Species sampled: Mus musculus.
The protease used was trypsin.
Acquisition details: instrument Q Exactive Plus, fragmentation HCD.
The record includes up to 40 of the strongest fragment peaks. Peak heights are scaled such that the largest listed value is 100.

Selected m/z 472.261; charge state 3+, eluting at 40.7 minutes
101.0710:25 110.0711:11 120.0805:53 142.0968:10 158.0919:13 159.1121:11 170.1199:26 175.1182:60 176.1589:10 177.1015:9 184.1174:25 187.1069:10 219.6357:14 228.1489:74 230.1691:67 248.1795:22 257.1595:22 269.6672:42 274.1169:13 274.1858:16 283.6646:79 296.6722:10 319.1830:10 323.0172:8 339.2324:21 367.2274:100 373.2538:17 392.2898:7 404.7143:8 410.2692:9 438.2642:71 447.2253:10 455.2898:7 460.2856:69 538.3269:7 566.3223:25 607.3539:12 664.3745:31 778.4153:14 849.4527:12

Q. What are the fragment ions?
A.
* 175.1182 = y1
* 274.1858 = y2
* 373.2538 = y3
* 460.2856 = y4
* 607.3539 = y5
* 664.3745 = y6
* 778.4153 = y7
* 849.4527 = y8
* 367.2274 = b1
* 184.1174 = b1^2
* 438.2642 = b2
* 219.6357 = b2^2
* 566.3223 = b3
* 283.6646 = b3^2
* 319.1830 = b4^2
* 404.7143 = b6^2
* 158.0919 = y1-NH3
* 257.1595 = y2-NH3
* 339.2324 = a1
* 410.2692 = a2
* 538.3269 = a3
* 159.1121 = internal SV-CO
* 187.1069 = internal SV
* 101.0710 = immonium Q
* 110.0711 = immonium H
* 120.0805 = immonium F
* 230.1691 = cleaved tag

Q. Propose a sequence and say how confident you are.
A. (+229.16)-HAQANGFSVVR
Estimated probability: 99%

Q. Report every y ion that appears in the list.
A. y1, y2, y3, y4, y5, y6, y7 and y8.

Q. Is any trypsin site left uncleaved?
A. No.

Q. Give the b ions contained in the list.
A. b1, b2, b3, b4 and b6.